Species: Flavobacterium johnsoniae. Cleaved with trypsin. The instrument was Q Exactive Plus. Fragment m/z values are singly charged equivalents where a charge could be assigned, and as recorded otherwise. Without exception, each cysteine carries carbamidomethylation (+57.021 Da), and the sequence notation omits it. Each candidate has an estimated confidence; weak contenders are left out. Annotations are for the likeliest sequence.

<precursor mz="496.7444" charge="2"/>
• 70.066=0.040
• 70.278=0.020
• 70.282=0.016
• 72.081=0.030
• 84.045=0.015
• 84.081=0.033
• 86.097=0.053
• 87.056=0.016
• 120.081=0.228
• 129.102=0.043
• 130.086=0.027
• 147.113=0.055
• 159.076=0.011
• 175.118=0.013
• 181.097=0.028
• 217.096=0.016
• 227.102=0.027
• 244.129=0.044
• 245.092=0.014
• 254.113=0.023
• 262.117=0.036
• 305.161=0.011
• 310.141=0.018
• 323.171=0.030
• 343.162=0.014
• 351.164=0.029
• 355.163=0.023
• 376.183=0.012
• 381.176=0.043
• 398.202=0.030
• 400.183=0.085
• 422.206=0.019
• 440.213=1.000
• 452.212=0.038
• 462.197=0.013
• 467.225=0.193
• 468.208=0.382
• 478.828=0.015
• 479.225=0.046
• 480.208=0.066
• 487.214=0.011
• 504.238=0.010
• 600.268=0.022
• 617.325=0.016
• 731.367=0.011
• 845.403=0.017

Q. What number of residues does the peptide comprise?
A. It has 8 residues.

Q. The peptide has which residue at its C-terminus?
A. Lysine (K).

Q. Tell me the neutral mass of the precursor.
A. By the relation M = (m/z − 1.00728) × 2, M is 991.474 Da.

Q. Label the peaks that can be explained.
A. y1 147.113; y3 376.183; y4 504.238; y5 617.325; y6 731.367; y7 845.403; b2 262.117; y1-H2O 129.102; y1-NH3 130.086; y2-H2O 244.129; y4-NH3 487.214; b2-NH3 245.092; b5-NH3 600.268; immonium Q-NH3 84.045; immonium K-NH3 84.081; immonium L/I 86.097; immonium N 87.056; immonium F 120.081

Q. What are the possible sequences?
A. FNNIQNDK [0.99]